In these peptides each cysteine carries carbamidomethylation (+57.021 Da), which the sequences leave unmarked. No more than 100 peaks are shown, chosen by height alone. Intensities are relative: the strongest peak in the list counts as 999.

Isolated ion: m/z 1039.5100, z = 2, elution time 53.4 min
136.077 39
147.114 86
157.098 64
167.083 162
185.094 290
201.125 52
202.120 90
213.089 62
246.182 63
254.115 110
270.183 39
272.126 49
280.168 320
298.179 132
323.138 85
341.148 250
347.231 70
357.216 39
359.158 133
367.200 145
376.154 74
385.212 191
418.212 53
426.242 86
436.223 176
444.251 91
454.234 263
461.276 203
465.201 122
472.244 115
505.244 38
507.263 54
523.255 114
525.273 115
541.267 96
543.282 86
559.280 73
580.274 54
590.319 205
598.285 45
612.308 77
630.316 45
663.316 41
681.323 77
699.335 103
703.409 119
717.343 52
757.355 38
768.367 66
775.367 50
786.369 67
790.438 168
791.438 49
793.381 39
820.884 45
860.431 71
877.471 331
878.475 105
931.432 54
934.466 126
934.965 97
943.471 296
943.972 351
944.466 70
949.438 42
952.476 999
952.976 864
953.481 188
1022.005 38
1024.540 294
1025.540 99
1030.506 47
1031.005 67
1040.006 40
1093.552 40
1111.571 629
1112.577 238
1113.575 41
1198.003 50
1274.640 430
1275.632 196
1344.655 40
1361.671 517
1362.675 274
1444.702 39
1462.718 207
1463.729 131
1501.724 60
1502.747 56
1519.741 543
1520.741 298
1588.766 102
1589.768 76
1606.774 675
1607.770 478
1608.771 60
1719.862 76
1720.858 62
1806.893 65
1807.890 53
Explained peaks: 952.476 = y18++; 952.976 = y18++ isotope; 1606.774 = y15; 1111.571 = y10; 1519.741 = y14; 1361.671 = y12; 1607.770 = y15 isotope; 1274.640 = y11; 943.972 = y18-H2O++ isotope; 877.471 = y8; 280.168 = int PSL-H2O; 1520.741 = y14 isotope; 943.471 = y18-H2O++; 1024.540 = y9; 185.094 = int SP; 1362.675 = y12 isotope; 454.234 = b5-H2O; 341.148 = b4-H2O; 1112.577 = y10 isotope; 1462.718 = y13; 590.319 = y5; 461.276 = y4; 1275.632 = y11 isotope; 385.212 = int SPSL; 953.481 = y18++ 2nd isotope; 790.438 = y7; 167.083 = int SP-H2O; 359.158 = b4; 298.179 = int PSL; 1463.729 = y13 isotope; 703.409 = y6; 472.244 = b5; 254.115 = b3-H2O; 878.475 = y8 isotope; 699.335 = b8-H2O; 1588.766 = y15-H2O; 1025.540 = y9 isotope; 541.267 = b6-H2O; 444.251 = y4-NH3; 147.114 = y1; 543.282 = int PSLSGT; 1589.768 = y15-H2O isotope; 1719.862 = y16; 559.280 = b6; 860.431 = y16++; 944.466 = y18-H2O++ 2nd isotope; 347.231 = y3; 1031.005 = parent-H2O++ isotope; 786.369 = b9-H2O; 1806.893 = y17; 157.098 = int SP-CO; 246.182 = y2; 1720.858 = y16 isotope; 1501.724 = y14-H2O; 1608.771 = y15 2nd isotope; 1807.890 = y17 isotope; 201.125 = int SL; 717.343 = b8; 272.126 = b3; 791.438 = y7 isotope; 1030.506 = parent-H2O++; 598.285 = b7-H2O; 949.438 = b10-H2O; 1113.575 = y10 2nd isotope; 1344.655 = y12-NH3; 1093.552 = y10-H2O; 136.077 = imm Y; 1444.702 = y13-H2O
Sequence: SSPSLSGTSYSFSSLENTVK (confidence 99%)
Modified residues: none; Intensity explained: 85%; Measured neutral mass: 2077.005 Da

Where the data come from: The sample was obtained from Homo sapiens. Precursors were fragmented using HCD.